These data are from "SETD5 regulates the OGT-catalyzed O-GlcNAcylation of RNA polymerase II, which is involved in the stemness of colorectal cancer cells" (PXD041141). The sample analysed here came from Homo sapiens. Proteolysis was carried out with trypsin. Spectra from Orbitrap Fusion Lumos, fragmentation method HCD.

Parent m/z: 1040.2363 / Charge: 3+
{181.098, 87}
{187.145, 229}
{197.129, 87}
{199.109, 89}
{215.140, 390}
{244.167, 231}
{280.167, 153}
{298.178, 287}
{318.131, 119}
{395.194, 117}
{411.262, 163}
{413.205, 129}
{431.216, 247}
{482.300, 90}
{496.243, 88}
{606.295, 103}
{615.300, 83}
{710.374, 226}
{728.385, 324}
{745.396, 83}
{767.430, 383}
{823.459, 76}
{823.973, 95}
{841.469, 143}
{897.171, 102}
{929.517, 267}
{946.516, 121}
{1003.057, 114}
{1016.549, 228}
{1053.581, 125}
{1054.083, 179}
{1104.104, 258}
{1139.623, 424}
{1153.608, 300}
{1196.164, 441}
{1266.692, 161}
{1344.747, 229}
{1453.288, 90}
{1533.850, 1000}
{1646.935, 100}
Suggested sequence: ITTDPTVLATTLNMLPGLIHSPLIC(cam)TTPK, 99%
Chemical formula: C139H236N34O42S2 | Precursor mass error: +1.7 ppm | Explained intensity: 91% | Backbone bonds with an ion: 16 of 28 | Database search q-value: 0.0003 | Protein match: Histone-lysine N-methyltransferase SETD5 (SETD5, Q9C0A6) | Position in protein: 725-753 | Species: Homo sapiens | Neutral mass: 3117.687 Da | Order not shown by the fragments: I1-T2, T3-D4, P5-V7, N13-M14, P16-L18, P22-I24, C25-T27, P28-K29
Peak labels: y2 at 244.167, y5 at 606.295, y8 at 929.517, y9 at 1016.549, y10 at 1153.608, y11 at 1266.692, y14 at 1533.850, y14^2+ at 767.430, y15 at 1646.935, y15^2+ at 823.973, y17^2+ at 946.516, y18^2+ at 1003.057, y19^2+ at 1053.581, y20^2+ at 1104.104, y21^2+ at 1139.623, y22^2+ at 1196.164, y25^2+ at 1344.747, b2 at 215.140, b4 at 431.216, b7 at 728.385, b8 at 841.469, b2-H2O at 197.129, b3-H2O at 298.178, b4-H2O at 413.205, b7-H2O at 710.374, b8-H2O at 823.459, a2 at 187.145, internal PT-H2O at 181.098, internal PT at 199.109, internal TTD at 318.131, internal PTVL at 411.262, internal PTVLA at 482.300, y19^2+ M+1 at 1054.083